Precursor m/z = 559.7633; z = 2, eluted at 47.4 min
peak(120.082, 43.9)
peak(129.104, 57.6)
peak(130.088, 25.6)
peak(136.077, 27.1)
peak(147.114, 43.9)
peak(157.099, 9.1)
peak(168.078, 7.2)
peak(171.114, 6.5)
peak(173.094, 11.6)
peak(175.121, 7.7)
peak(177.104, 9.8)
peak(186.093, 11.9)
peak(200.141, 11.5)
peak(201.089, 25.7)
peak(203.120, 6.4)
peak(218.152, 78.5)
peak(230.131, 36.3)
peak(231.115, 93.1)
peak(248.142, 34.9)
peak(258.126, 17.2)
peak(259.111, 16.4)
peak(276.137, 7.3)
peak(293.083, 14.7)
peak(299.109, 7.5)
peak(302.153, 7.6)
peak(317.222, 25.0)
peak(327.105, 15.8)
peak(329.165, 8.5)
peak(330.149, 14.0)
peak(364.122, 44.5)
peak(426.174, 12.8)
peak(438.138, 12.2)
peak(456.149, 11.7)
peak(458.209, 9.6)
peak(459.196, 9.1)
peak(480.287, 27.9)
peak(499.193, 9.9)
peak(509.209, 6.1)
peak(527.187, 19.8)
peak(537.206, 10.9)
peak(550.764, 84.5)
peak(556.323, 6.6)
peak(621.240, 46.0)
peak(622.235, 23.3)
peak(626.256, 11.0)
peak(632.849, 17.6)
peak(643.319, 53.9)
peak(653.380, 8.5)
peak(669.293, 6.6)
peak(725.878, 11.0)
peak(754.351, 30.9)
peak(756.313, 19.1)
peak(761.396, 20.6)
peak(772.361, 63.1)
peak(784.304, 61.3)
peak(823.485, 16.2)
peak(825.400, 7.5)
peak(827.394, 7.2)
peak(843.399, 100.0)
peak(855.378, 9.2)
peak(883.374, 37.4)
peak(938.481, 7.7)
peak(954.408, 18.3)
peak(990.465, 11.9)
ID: QFAEM(+31.99)YVAK 0.90
Calculated monoisotopic mass: 1117.5114 Da
Error: +0.6 ppm
Matched intensity: 75%
Bonds covered: 8 of 8
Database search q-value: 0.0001
Measured neutral mass: 1117.512 Da
Residues the ladder does not order: none
Annotated peaks: 843.399 is y7 | 550.764 is precursor-H2O^2 | 218.152 is y2 | 772.361 is y6 | 784.304 is b6-H2O | 129.104 is y1-H2O | 643.319 is y5 | 621.240 is b5-H2O | 364.122 is int. AEM(+31.99) | 147.114 is y1 | 120.082 is imm F | 883.374 is b7-H2O | 248.142 is a2 | 754.351 is y6-H2O | 480.287 is y4 | 136.077 is imm Y | 201.089 is int. AE | 130.088 is y1-NH3 | 317.222 is y3 | 527.187 is int. AEM(+31.99)Y | 954.408 is b8-H2O | 258.126 is b2-H2O | 259.111 is b2-NH3 | 327.105 is int. M(+31.99)Y | 293.083 is int. EM(+31.99) | 330.149 is b3-NH3 | 426.174 is int. M(+31.99)YV | 438.138 is int. EM(+31.99)Y-H2O | 990.465 is y8 | 456.149 is int. EM(+31.99)Y | 173.094 is int. AE-CO | 200.141 is y2-H2O | 458.209 is b4-H2O | 459.196 is b4-NH3 | 329.165 is b3-H2O | 299.109 is int. M(+31.99)Y-CO | 276.137 is b2 | 171.114 is int. VA

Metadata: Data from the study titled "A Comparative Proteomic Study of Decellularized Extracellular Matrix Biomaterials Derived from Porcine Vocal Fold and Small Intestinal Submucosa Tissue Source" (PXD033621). Organism: Sus scrofa. Recorded for this sample: material: small intestinal submucosa; treatment: decellularized (commercial). Protease for the digest: trypsin. Instrument = Orbitrap Fusion.